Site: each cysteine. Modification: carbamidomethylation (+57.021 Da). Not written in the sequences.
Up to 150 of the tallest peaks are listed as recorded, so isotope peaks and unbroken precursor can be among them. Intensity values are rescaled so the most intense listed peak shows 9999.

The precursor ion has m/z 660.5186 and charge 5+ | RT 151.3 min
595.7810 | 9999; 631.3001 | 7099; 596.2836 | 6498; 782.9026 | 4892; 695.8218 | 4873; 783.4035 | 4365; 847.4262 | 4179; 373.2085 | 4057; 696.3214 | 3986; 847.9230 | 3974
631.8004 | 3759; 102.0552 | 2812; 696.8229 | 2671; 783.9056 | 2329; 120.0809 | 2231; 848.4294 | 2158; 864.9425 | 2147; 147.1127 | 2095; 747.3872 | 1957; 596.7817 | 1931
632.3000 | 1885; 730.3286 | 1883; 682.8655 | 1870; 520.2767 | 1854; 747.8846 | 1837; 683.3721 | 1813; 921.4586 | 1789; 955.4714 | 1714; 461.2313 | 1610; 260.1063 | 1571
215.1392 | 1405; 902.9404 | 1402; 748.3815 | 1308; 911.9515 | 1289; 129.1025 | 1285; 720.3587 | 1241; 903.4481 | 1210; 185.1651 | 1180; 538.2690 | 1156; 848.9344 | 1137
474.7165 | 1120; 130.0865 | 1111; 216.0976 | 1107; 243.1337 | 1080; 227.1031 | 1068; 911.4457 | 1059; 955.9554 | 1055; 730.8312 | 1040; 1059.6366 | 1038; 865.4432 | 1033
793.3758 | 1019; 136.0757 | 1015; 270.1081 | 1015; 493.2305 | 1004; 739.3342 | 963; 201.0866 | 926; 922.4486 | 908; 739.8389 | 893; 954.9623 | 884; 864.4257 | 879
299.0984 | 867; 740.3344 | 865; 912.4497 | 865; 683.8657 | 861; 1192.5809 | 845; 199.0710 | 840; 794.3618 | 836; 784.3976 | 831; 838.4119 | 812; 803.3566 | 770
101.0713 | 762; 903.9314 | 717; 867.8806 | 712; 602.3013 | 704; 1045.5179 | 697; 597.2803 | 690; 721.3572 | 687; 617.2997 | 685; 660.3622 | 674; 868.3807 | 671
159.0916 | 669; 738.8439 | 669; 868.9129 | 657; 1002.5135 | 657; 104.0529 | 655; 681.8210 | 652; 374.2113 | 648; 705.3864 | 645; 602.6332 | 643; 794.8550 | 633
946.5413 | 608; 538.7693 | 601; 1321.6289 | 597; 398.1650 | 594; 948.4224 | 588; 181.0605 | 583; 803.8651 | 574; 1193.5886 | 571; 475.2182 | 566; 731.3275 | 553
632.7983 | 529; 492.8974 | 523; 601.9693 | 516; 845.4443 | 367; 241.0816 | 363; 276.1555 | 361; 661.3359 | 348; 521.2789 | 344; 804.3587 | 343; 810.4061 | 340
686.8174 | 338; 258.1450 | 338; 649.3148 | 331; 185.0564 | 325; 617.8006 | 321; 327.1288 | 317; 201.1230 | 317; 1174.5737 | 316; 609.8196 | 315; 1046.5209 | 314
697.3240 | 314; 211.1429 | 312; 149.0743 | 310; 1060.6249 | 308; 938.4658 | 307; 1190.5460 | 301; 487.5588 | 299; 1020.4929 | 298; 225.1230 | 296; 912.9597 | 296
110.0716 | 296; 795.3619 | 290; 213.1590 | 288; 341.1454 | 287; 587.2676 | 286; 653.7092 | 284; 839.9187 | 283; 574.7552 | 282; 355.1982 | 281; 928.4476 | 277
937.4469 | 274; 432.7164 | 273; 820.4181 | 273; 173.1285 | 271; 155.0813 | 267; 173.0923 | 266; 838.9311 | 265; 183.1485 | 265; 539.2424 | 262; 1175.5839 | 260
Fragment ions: y1 +K 147.11, y2 +E 276.16, y3 +P 373.21, y4 +F 520.28, y5 +E 649.31, y6 +A 720.36, y11++ 682.87, y12++ +E 747.39, y13++ +A 782.90, y14++ +E 847.43, y15++ +Q 911.45, y16++ +S 954.96, y21+++ 793.38, b2 +LE 243.13, b8 864.43, b8++ 432.72, b9 +G 921.46, b9++ 461.23, b11++ +PG 538.27, b12 +D 1190.55, b12++ 595.78, b13++ +A 631.30, b14++ +E 695.82, b15++ +S 739.33, b15+++ 493.23, b16++ +Q 803.36, b17++ +E 867.88, y1-H2O 129.10, y1-NH3 130.09, y2-H2O 258.15, y3-H2O 355.20, y14-H2O++ 838.41, y15-NH3++ 902.94, b2-H2O 225.12, b12-NH3++ 587.27, b14-H2O++ 686.82, b15-H2O++ 730.33, b16-H2O++ 794.36, a2 215.14, internal GP 155.08, internal EA-CO 173.09, internal LV-CO 185.17, internal EA 201.09, internal LV 213.16, internal SQ 216.10, internal PE 227.10, internal PGD 270.11, internal GPGD 327.13, internal PGDA 341.15, immonium Q 101.07, immonium E 102.06, immonium H 110.07, immonium F 120.08, y3 M+1 374.21, y4 M+1 521.28, b11++ M+1 538.77, b12++ M+1 596.28, b12++ M+2 596.78, b12++ M+3 597.28, b13++ M+1 631.80, b13++ M+2 632.30, b13++ M+3 632.80, y11++ M+1 683.37, b14++ M+1 696.32, b14++ M+2 696.82, b14++ M+3 697.32, y6 M+1 721.36, b15-H2O++ M+1 730.83, b15-H2O++ M+2 731.33, b15++ M+1 739.84, b15++ M+2 740.33, y12++ M+1 747.88, y12++ M+2 748.38, y13++ M+1 783.40, y13++ M+2 783.91, b16++ M+1 803.87, y14++ M+1 847.92, y14++ M+2 848.43, y14++ M+3 848.93, b17++ M+1 868.38, y15-NH3++ M+1 903.45, y15++ M+1 911.95, y15++ M+2 912.45, y16++ M+1 955.47
Plausible peptides:
1. LEAHRGEAGPGDAESQEAEFERLVAEFPEK | 0.99
Formula: C142H216N40O51
Monoisotopic mass: 3297.5538 Da
Intensity explained: 78%
Measured neutral mass: 3297.557 Da
Order not fixed by the main ion series: L1-E2, A3-A8, P10-G11, F20-V24

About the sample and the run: Biological source: Homo sapiens. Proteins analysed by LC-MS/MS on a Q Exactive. The sample: method: Q Exactive, LC-MS/MS. The peptides come from proteins digested with trypsin. The data were collected using HCD fragmentation.